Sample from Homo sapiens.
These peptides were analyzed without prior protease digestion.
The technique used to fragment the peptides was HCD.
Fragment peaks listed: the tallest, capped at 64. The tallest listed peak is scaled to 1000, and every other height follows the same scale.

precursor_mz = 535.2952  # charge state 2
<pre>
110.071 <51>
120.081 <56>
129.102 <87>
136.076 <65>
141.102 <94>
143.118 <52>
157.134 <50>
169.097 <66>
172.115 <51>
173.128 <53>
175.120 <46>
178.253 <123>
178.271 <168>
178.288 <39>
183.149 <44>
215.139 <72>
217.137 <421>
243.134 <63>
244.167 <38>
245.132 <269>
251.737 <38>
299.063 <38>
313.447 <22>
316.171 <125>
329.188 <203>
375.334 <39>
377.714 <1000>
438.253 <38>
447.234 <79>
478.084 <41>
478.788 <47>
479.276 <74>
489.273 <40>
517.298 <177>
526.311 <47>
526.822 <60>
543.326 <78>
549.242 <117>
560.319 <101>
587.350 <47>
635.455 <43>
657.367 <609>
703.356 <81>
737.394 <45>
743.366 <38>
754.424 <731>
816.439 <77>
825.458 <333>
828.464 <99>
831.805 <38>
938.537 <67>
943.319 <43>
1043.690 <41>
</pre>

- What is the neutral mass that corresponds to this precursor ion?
  1068.576 Da, which is the difference m/z − 1.00728 multiplied by 2.

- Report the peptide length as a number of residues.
  It has 10 residues.

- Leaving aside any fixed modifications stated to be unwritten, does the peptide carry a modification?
  The answer is no.

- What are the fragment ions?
  m/z 175.120: y1
m/z 447.234: y4
m/z 560.319: y5
m/z 657.367: y6
m/z 329.188: y6^2+
m/z 754.424: y7
m/z 377.714: y7^2+
m/z 825.458: y8
m/z 938.537: y9
m/z 245.132: b2
m/z 316.171: b3
m/z 737.394: y7-NH3
m/z 217.137: a2
m/z 141.102: int AP-CO
m/z 169.097: int AP

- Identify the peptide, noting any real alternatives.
  MLAPPLGNTR 99%

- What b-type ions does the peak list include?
  b2 and b3.

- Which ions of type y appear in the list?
  y1, y4, y5, y6, y7, y8 and y9.

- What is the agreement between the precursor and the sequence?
  Referenced to the computed m/z of 535.2948, the error is +0.8 ppm.

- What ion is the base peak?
  The ion at m/z 377.714 is y7^2+, corresponding to the last 7 residues (PPLGNTR), charge 2+.